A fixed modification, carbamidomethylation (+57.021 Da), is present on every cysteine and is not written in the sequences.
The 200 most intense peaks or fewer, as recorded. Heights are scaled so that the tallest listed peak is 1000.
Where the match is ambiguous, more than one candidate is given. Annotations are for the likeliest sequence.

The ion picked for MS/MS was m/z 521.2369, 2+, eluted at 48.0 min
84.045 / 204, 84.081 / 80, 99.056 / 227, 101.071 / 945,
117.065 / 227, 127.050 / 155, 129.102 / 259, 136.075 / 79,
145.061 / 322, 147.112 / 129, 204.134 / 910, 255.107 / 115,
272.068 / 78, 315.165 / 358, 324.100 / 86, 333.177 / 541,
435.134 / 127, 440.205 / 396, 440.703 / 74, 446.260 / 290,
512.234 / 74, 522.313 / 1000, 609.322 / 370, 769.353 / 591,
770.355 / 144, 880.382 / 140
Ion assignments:
- y1 +K, 147.112
- y2 +G, 204.134
- y3 +E, 333.177
- y4 +I, 446.260
- y5 +Y, 609.322
- y6 +C, 769.353
- b2 +GS, 145.061
- y1-H2O, 129.102
- y3-H2O, 315.165
- y7-NH3, 880.382
- y7-H2O++, 440.205
- b2-H2O, 127.050
- b3-H2O, 255.107
- a2, 117.065
- precursor-H2O++, 512.234
- int(CY), 324.100
- imm E-H2O, 84.045
- imm K-NH3, 84.081
- imm Q, 101.071
- imm Y, 136.075
- y7-H2O++ iso1, 440.703
- y6 iso1, 770.355
Putative peptide: GSQCYIEGK [almost certain, 99%]
Molecular formula: C43H68N12O16S | Monoisotopic mass: 1040.4597 Da | Cleavages seen: 7 of 8

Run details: Sampled organism(s): Pseudomonas putida KT2440. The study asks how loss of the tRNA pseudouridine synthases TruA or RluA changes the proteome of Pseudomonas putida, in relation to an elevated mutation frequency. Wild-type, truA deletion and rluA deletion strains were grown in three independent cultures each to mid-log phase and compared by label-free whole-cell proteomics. Conditions of this sample: strain: PaW85 (KT2440 isogenic); material: whole cells; genotype: wild type; medium: M9 glucose + casamino acids; time: mid-log phase. Cleaved with trypsin. Tandem mass spectra were obtained on LTQ Orbitrap XL.